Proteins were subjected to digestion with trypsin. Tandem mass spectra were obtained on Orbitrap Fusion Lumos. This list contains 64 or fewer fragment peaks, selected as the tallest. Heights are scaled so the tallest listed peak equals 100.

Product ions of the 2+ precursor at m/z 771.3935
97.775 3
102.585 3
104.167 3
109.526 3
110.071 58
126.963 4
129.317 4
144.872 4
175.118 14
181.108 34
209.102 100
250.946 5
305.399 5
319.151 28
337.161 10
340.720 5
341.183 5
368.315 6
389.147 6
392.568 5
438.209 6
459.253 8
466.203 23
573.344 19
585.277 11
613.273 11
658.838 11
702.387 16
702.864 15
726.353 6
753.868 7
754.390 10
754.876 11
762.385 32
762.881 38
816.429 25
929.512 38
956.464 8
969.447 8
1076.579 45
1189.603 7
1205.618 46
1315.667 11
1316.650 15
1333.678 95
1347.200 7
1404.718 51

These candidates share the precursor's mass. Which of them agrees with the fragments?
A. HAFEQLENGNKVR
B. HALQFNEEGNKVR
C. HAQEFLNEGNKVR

Candidate C. Count of matched b and y ions: 11 for A, 8 for B and 16 for C.

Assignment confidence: confident, 99%
Interpreted peaks:
- immonium H, 110.071
- y1, 175.118
- a2, 181.108
- b2, 209.102
- b3-H2O, 319.151
- b3, 337.161
- a4, 438.209
- b4, 466.203
- y5, 573.344
- a5, 585.277
- b5, 613.273
- y6, 702.387
- y12++, 702.864
- b6, 726.353
- parent-H2O++, 762.385
- parent-NH3++, 762.881
- y7, 816.429
- y8, 929.512
- b8, 969.447
- y9, 1076.579
- y10, 1205.618
- y11-H2O, 1315.667
- y11-NH3, 1316.650
- y11, 1333.678
- y12, 1404.718